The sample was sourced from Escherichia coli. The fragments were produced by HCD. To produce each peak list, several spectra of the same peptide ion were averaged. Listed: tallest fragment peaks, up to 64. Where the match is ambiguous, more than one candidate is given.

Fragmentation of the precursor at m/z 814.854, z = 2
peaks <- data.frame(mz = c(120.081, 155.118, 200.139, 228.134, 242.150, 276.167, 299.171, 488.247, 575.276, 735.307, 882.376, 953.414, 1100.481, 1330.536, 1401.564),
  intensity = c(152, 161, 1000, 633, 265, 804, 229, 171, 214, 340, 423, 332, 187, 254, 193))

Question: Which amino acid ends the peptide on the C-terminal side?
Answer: R, arginine.

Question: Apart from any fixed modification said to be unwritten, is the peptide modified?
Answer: Modified: yes (carbamidomethylation on C9).

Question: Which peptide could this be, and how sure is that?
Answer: NLADDFAFC[+57.0215]SPDTR (confidence 0.99)

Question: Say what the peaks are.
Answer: y2 276.167; y4 488.247; y5 575.276; y6 735.307; y7 882.376; y8 953.414; y9 1100.481; y11 1330.536; y12 1401.564; b2 228.134; b3 299.171; a2 200.139; imm F 120.081

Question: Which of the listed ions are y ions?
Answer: y2, y4, y5, y6, y7, y8, y9, y11 and y12.